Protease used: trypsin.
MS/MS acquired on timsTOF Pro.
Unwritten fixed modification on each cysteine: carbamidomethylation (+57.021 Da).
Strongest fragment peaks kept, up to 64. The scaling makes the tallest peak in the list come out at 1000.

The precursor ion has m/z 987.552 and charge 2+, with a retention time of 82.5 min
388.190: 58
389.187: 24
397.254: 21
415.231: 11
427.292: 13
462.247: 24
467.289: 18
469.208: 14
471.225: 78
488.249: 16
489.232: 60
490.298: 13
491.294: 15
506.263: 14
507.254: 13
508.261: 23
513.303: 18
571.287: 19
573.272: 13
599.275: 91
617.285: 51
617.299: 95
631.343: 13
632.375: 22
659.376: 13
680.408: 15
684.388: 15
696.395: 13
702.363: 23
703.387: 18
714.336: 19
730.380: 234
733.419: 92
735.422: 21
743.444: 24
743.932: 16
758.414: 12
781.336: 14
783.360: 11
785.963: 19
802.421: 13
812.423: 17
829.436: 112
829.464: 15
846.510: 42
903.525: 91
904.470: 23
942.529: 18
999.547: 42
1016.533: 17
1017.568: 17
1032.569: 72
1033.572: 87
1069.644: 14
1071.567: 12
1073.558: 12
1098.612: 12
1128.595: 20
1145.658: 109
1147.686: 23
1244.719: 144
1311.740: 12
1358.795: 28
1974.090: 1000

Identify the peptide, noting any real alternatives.
[Gln->pyro-Glu]-QYLTQIVIEGITAAGGTKK (confident)

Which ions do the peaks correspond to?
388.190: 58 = b3
389.187: 24 = ?
397.254: 21 = ?
415.231: 11 = ?
427.292: 13 = ?
462.247: 24 = ?
467.289: 18 = ?
469.208: 14 = ?
471.225: 78 = b4-H2O
488.249: 16 = ?
489.232: 60 = b4
490.298: 13 = y5
491.294: 15 = ?
506.263: 14 = internal YLTQ
507.254: 13 = ?
508.261: 23 = ?
513.303: 18 = ?
571.287: 19 = ?
573.272: 13 = ?
599.275: 91 = b5-H2O
617.285: 51 = ?
617.299: 95 = b5
631.343: 13 = ?
632.375: 22 = y7
659.376: 13 = ?
680.408: 15 = ?
684.388: 15 = ?
696.395: 13 = ?
702.363: 23 = ?
703.387: 18 = ?
714.336: 19 = ?
730.380: 234 = b6
733.419: 92 = y8
735.422: 21 = ?
743.444: 24 = y15 2+
743.932: 16 = ?
758.414: 12 = ?
781.336: 14 = ?
783.360: 11 = ?
785.963: 19 = ?
802.421: 13 = ?
812.423: 17 = b7-NH3
829.436: 112 = b7
829.464: 15 = y9-NH3
846.510: 42 = y9
903.525: 91 = y10
904.470: 23 = ?
942.529: 18 = b8
999.547: 42 = ?
1016.533: 17 = ?
1017.568: 17 = ?
1032.569: 72 = y11
1033.572: 87 = y11 isotope
1069.644: 14 = ?
1071.567: 12 = b9
1073.558: 12 = ?
1098.612: 12 = ?
1128.595: 20 = b10
1145.658: 109 = y12
1147.686: 23 = ?
1244.719: 144 = y13
1311.740: 12 = ?
1358.795: 28 = ?
1974.090: 1000 = p

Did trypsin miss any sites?
1, located after K18.

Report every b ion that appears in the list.
b3, b4, b5, b6, b7, b8, b9 and b10.

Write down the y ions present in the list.
y5, y7, y8, y9, y10, y11, y12, y13 and y15.

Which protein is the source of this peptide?
Large ribosomal subunit protein bL21 (rplU, A5FJP5), residues 91 to 109.